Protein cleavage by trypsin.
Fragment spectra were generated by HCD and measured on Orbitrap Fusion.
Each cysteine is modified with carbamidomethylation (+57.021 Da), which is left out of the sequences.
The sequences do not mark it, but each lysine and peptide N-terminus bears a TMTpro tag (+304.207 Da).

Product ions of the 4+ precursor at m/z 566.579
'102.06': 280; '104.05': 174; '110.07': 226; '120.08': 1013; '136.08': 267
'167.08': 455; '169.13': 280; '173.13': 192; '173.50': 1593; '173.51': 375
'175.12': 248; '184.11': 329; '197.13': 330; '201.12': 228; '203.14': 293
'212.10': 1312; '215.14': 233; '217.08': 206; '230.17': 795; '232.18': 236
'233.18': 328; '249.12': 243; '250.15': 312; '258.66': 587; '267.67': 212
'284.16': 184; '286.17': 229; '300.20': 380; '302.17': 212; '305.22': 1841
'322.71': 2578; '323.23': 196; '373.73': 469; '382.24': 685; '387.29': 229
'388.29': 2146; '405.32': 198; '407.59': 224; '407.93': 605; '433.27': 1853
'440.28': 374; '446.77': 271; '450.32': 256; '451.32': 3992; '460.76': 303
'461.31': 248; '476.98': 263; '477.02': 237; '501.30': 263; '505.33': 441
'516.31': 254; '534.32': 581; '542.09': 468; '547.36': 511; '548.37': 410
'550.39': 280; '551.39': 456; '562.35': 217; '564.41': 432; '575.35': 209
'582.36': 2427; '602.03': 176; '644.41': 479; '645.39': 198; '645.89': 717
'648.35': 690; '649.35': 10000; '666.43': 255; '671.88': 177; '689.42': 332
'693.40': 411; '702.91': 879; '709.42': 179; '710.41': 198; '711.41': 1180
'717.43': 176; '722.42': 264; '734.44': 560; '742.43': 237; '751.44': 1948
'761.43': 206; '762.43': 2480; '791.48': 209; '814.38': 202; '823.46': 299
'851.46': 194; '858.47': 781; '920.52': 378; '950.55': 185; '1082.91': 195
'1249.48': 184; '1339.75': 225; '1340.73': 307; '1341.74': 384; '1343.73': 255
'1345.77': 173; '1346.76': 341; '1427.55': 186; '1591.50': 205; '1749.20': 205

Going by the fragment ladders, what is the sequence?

Neutral precursor mass: 2262.287 Da, from m/z 566.579 at charge 4+.

y ladder, read from the C-terminal end, beginning with water plus a proton (19.018):
y1 451.32: +432.30 = K(+304.21)
y2 582.36: +131.04 = M
y3 711.41: +129.05 = E
y4 858.47: +147.06 = F
MH+ minus the last y ion: 1404.82 = a gap, left open

b ladder as read from the N-terminus, with a proton (1.007) as the base:
b1 433.27: +432.26 = Q with the terminal +304.21
b2 534.32: +101.05 = T
b3 649.35: +115.03 = D
b4 762.43: +113.08 = L/I

The complement of y 858.47 lies 643.40 from b 762.43: a gap, left open

Result: QTDL(643.40 Da)FEMK, incomplete where a mass is shown. Each L may be isoleucine.

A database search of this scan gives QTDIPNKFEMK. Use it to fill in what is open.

The gap of 643.40 is PNK(+304.21), calculated 643.398.
Total: 2262.286 Da calculated, 2262.287 Da from the precursor.

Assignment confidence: 99%
Peak assignments:
102.06,immonium E
104.05,immonium M
120.08,immonium F
184.11,internal-PN-CO
212.10,internal-PN
217.08,internal-TD
305.22,tag ion
433.27,b_1
451.32,y_1
501.30,y_7 3+
516.31,b_2-H2O
534.32,b_2
547.36,internal-NK
582.36,y_2
644.41,internal-PNK
645.89,y_5 2+
649.35,b_3
693.40,y_3-H2O
702.91,y_6 2+
709.42,internal-KFE
711.41,y_3
734.44,a_4
742.43,y_7-H2O 2+
751.44,y_7 2+
762.43,b_4
791.48,internal-PNKF
823.46,internal-NKFE
858.47,y_4
920.52,internal-PNKFE